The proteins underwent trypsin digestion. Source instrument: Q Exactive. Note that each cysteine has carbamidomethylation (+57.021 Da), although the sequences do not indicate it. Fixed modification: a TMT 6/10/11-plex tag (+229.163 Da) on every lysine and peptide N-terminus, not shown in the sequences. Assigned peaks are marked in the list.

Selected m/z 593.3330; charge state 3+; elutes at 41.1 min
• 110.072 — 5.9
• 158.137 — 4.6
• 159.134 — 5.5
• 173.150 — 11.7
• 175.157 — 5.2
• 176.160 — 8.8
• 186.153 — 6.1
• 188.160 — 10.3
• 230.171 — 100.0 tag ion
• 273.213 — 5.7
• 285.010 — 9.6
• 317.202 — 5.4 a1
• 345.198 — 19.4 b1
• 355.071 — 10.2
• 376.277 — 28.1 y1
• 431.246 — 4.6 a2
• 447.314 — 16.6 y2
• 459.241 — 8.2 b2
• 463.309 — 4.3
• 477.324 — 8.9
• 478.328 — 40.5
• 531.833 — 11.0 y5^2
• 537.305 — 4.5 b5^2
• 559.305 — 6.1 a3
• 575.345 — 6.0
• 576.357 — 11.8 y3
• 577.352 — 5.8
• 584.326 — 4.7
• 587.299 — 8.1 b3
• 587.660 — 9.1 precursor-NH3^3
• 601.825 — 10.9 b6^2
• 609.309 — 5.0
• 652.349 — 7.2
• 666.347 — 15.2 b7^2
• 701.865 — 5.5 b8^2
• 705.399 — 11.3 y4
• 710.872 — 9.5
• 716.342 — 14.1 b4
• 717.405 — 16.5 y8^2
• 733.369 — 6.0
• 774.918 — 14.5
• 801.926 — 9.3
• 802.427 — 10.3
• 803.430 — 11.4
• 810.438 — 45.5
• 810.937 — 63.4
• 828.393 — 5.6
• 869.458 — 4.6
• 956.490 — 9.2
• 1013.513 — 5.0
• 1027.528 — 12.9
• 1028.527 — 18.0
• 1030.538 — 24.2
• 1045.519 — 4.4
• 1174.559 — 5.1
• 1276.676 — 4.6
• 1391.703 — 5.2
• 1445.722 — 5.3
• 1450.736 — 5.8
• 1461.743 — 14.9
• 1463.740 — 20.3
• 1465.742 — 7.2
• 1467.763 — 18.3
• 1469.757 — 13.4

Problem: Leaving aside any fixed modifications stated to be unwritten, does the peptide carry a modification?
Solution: No, there is none to report.

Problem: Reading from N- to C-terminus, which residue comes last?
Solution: Lysine, written K.

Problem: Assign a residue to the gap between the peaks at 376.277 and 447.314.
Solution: The gap amounts to 71.037; the matching residue is alanine (A) at residue mass 71.037.

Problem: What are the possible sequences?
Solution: {"DNQEKEEAK": "99%"}

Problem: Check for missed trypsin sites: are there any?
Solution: 1, namely after K5.

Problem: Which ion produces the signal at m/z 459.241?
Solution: Assignment for m/z 459.241: b2, i.e. the first 2 residues (DN), charge 1+.

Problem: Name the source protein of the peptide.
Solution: Acyl-CoA desaturase 1 (OLE1, P21147), residues 84 to 92.

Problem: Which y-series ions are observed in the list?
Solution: y1, y2, y3, y4, y5 and y8.